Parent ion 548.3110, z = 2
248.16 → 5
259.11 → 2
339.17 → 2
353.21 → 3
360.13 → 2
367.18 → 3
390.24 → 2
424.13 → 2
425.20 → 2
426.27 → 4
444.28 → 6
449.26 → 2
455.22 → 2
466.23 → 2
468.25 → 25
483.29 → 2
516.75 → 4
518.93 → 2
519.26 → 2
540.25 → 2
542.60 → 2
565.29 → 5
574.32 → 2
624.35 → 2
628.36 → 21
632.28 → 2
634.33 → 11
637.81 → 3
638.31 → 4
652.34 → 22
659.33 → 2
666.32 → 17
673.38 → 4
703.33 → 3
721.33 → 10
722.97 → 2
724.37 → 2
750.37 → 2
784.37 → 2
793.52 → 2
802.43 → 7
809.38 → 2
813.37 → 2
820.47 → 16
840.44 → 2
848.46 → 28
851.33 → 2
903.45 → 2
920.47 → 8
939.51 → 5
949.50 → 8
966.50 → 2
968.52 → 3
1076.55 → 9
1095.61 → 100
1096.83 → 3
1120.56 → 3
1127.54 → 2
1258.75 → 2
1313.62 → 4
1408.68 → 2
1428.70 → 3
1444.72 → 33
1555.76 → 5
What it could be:
  RVPDPSPVTK: confident, 99%
Modified residues: none
Calculated mass: 1094.6084 Da
Matched intensity: 57%
Protein match: Beta/gamma crystallin domain-containing protein 1 (CRYBG1, Q9Y4K1)
Location: 544-553
Protein's organism: Homo sapiens
Residues the ladder does not order: P3-D4, P7-V8
Ion assignments: 248.16 y2 | 426.27 y4-18 | 444.28 y4 | 468.25 b4 | 565.29 b5 | 628.36 y6 | 634.33 b6-18 | 652.34 b6 | 820.47 a8 | 840.44 y8 | 848.46 b8 | 939.51 y9 | 949.50 b9 | 1095.61 prec

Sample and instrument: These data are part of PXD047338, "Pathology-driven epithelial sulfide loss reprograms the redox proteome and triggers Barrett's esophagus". The sample was taken from Homo sapiens. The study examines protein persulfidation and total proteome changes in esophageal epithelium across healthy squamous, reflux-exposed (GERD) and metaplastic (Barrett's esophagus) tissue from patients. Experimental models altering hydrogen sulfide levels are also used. Recorded for this sample: material: esophageal biopsy. Enzymatic digestion was performed using trypsin. These spectra were measured on timsTOF Pro 2.